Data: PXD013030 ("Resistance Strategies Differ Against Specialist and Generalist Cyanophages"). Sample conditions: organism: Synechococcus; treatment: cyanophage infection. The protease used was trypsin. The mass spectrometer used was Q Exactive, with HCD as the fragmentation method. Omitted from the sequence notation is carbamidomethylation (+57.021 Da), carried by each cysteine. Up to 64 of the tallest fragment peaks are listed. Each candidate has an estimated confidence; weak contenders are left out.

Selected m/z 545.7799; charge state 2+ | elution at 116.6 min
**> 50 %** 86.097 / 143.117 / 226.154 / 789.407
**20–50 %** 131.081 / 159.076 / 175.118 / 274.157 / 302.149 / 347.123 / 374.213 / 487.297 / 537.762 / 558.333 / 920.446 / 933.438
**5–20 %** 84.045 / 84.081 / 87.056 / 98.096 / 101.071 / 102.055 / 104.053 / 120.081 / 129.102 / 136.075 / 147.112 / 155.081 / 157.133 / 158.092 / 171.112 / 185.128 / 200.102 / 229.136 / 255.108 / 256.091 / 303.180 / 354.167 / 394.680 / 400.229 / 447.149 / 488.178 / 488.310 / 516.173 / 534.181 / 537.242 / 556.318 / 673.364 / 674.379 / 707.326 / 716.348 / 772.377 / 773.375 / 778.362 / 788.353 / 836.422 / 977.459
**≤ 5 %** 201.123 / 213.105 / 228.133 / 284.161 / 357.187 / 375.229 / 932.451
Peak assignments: 143.12 a2, 86.10 Imm-L/I, 920.45 y8, 175.12 y1, 400.23 y3, 120.08 Imm-F, 716.35 y6, 556.32 y5, 84.05 Imm-Q-NH3, 977.46 y9, 158.09 y1-NH3, 171.11 b2, 101.07 Imm-Q, 303.18 y2, 357.19 b4-H2O, 228.13 b3
Candidate peptides:
1. IGGFCGVPQR [90%]
Chemical formula: C47H75N15O13S; Theoretical neutral mass: 1089.5389 Da; Mass error: +5.8 ppm; Share of listed intensity explained: 31%; Cleavages seen: 8 of 9; Precursor neutral mass: 1089.545 Da